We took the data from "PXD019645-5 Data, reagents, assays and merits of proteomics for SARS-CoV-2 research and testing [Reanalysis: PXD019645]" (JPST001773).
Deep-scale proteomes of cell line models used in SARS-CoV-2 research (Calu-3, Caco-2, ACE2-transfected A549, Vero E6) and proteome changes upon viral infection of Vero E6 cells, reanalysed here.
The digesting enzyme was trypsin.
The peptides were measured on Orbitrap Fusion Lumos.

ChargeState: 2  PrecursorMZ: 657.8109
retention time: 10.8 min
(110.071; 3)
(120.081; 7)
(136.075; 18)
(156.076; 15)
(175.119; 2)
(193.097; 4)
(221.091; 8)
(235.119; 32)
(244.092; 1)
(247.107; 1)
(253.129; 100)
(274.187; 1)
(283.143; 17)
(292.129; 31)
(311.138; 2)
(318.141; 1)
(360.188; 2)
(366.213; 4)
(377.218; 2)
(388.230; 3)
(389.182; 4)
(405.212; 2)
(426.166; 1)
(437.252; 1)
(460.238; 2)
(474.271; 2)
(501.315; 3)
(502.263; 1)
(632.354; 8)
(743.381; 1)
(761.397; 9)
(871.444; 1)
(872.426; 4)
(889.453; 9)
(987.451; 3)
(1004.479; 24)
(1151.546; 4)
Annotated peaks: y1 = 175.119, y2 = 274.187, y3 = 388.230, y4 = 501.315, y5 = 632.354, y6 = 761.397, y7 = 889.453, y8 = 1004.479, y9 = 1151.546, b2 = 311.138, b3 = 426.166, y6-H2O = 743.381, y7-H2O = 871.444, y7-NH3 = 872.426, y8-NH3 = 987.451, a2 = 283.143, Imm-F = 120.081, Imm-Y = 136.075
Best match: YFDQEMLNVR
How sure: 99%
Modifications: none | Elemental formula: C58H87N15O18S | Mass error: -0.1 ppm | Explained intensity: 35% | Neutral mass: 1313.607 Da